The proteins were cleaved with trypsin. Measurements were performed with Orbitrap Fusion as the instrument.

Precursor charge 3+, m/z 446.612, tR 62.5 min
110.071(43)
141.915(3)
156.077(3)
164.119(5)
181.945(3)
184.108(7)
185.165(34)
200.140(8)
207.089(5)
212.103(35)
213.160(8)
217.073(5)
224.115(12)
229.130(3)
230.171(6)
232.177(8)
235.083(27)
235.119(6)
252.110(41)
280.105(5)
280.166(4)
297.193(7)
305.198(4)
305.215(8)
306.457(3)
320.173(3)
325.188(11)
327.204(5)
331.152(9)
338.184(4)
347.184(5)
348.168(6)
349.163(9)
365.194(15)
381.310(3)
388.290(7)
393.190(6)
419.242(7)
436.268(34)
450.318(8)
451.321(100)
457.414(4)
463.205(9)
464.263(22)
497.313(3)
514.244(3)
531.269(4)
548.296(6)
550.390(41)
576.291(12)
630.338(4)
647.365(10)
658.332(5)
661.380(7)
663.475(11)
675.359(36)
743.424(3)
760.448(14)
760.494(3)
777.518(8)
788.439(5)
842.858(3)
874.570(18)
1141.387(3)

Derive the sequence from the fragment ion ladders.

The neutral mass of the precursor (m/z 446.612, 3+) is 1336.814 Da.

Series: y; read from: C-terminus; start: water plus a proton (19.018):
y1 451.321: +432.303 = K(+304.21)
y2 550.390: +99.069 = V
y3 663.475: +113.085 = L/I
y4 777.518: +114.043 = N
y5 874.570: +97.052 = P
Mass difference, last y ion to MH+: 463.25 = residues left unassigned

b ions read from the N-terminal end; the starting point is a proton (1.007):
b2 213.160: +212.153 = possibly L/I + V
b3 327.204: +114.044 = N
b4 464.263: +137.059 = H
b6 675.359: +211.096 = possibly N + P
b7 788.439: +113.080 = L/I
The last b ion falls 531.37 short of MH+ minus water, which corresponds to possibly K(+304.21) + V

From these steps alone: (212.153 Da)NHPNLVK[TMTpro]. L is written for L/I.

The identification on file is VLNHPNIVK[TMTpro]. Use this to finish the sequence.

212.153 = VL (calculated 212.152)
The peptide's calculated mass is 1336.815 Da.

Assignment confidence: near certain
Peak annotations:
y1	451.321
y2	550.390
y3	663.475
y4	777.518
y5	874.570
b2	213.160
b3	327.204
b4	464.263
b6	675.359
b6++	338.184
b7	788.439
y4-NH3	760.494
b6-NH3	658.332
a2	185.165
a4	436.268
a6	647.365
a7	760.448
internal-PN-CO	184.108
internal-PN	212.103
internal-NH-CO	224.115
internal-HP	235.119
internal-NH	252.110
internal-PNI	325.188
internal-NHP	349.163
internal-LNH	365.194
internal-NHPN	463.205
imm(H)	110.071
cleaved tag	305.215